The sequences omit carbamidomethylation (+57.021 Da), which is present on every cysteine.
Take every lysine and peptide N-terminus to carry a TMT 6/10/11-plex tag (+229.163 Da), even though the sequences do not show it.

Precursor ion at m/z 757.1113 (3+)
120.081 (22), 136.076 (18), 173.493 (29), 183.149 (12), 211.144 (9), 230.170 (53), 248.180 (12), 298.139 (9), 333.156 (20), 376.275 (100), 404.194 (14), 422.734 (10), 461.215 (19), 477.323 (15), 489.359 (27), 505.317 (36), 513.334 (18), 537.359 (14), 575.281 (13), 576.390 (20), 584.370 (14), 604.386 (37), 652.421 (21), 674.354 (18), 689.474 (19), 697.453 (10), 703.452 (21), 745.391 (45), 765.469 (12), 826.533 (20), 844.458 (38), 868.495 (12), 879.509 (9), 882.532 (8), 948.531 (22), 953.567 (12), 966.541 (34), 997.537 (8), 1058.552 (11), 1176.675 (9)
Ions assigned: {"376.275": "y1 +K", "505.317": "y2 +E", "604.386": "y3 +V", "703.452": "y4 +V", "537.359": "b3 +PPI", "765.469": "b5 +ID", "879.509": "b7 +GG", "966.541": "b8 +S", "1176.675": "b10 +PI", "948.531": "b8-18", "136.076": "Y immonium", "230.170": "cleaved tag"}
Peptide call: PPIIDGGSPIINYVVEK
Chance of being right: 0.99
Explained intensity: 43%; Cleavages seen: 9 of 16; Neutral mass: 2268.312 Da

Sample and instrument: Sample species: Sus scrofa domesticus. Sample details: strain: Large White; material: myocardial tissue. Enzymatic digestion was performed using trypsin. Instrument: Orbitrap Fusion (fragmentation by HCD).